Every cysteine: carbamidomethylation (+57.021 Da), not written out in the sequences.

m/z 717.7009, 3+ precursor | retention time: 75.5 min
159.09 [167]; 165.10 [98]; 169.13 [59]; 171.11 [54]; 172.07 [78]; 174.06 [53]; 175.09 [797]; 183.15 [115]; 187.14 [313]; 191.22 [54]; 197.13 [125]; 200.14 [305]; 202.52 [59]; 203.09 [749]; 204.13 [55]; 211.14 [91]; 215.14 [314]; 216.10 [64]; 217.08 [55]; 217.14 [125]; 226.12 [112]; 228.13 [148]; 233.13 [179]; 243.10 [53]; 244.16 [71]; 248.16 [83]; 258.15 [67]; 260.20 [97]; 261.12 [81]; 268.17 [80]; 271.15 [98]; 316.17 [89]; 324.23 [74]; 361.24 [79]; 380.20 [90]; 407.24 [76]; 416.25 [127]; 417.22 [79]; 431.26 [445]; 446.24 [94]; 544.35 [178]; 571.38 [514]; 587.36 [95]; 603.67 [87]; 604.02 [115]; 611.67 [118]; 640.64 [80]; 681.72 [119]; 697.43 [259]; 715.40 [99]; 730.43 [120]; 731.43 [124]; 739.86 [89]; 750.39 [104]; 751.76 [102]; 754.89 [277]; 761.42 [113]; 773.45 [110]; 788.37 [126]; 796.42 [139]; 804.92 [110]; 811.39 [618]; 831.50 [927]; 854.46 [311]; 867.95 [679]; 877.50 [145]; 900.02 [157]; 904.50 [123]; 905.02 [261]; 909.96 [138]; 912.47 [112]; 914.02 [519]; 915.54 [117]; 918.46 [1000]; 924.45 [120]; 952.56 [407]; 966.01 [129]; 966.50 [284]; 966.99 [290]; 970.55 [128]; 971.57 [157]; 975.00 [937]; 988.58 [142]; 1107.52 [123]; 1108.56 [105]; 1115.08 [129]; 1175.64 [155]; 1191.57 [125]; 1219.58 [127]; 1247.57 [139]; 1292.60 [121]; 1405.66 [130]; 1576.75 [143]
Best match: AMLTLNNCREAFWLGNLK (0.99)
Modifications: only the fixed ones | Calculated monoisotopic mass: 2150.0765 Da | Matched intensity: 33% | Backbone bonds with an ion: 8 of 17 | Source protein: Fanconi anemia group D2 protein (FANCD2, Q9BXW9) | Species: Homo sapiens | Measured neutral mass: 2150.081 Da
Interpreted peaks: [(260.20, "y2"), (431.26, "y4"), (544.35, "y5"), (730.43, "y6"), (877.50, "y7"), (867.95, "y14++"), (918.46, "y15++"), (975.00, "y16++"), (203.09, "b2"), (316.17, "b3"), (417.22, "b4"), (909.96, "y15-NH3++"), (966.01, "y16-H2O++"), (966.50, "y16-NH3++"), (175.09, "a2"), (159.09, "imm. W")]

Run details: The sample was sourced from Homo sapiens. Sample details: strain: U2OS; treatment: hydroxyurea; time: 24 h; extract: His10-SUMO-2 conjugate purification (denaturing). Digestion enzyme: trypsin. Spectra were acquired by HCD fragmentation.